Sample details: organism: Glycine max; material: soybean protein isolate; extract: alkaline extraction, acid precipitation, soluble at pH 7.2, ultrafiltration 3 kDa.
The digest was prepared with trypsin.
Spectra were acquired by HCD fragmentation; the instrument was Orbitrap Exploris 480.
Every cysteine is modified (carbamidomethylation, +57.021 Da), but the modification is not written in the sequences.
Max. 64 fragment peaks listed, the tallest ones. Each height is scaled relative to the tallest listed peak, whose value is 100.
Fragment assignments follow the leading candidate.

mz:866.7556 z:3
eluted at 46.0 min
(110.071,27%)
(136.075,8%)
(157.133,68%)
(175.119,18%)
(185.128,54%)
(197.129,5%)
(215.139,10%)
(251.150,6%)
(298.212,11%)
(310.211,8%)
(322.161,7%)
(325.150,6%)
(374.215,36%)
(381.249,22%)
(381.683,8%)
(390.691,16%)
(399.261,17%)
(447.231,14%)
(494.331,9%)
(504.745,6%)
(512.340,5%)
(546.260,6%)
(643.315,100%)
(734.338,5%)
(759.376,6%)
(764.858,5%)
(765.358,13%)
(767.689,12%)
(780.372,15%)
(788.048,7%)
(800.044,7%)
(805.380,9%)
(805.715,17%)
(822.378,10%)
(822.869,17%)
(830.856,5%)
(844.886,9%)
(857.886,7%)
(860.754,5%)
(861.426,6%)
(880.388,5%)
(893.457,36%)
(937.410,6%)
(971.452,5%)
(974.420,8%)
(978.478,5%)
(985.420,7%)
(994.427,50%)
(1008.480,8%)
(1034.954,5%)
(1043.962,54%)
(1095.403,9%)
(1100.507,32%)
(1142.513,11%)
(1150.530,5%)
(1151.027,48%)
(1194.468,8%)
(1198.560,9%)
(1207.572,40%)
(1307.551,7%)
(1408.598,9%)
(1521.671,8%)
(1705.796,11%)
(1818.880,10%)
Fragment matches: y1 175.12, y3 374.22, y5 546.26, y6 643.32, y6^2 322.16, y7 780.37, y7^2 390.69, y8 893.46, y8^2 447.23, y9 1008.48, y9^2 504.75, y13^2 765.36, y14^2 822.87, y15^2 880.39, y16^2 937.41, y17^2 994.43, y18^2 1043.96, y19^2 1100.51, y20^2 1151.03, y20^3 767.69, y21^2 1207.57, y21^3 805.38, b2 185.13, b3 298.21, b4 399.26, b5 512.34, b15 1705.80, b16 1818.88, b17^2 978.48, y7-18^2 381.68, y17-18^2 985.42, y18-18^2 1034.95, y20-17^2 1142.51, y21-18^2 1198.56, b4-18 381.25, b5-18 494.33, b15-17^2 844.89, a2 157.13, precursor-18^3 860.75, int. LT-18 197.13, int. LT 215.14, int. LH 251.15, imm H 110.07, imm Y 136.08, y21^3 M+1 805.72
Proposed peptides:
- AILTLVNNDDRDSYN[Deamidated]LHPGDAQR: secure, 99%
Mods: deamidation on N15 | Molecular formula: C109H172N34O40 | Theoretical neutral mass: 2597.2470 Da | Precursor error: -0.8 ppm | Backbone bonds with an ion: 16 of 22 | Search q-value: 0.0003 | Observed mass: 2597.245 Da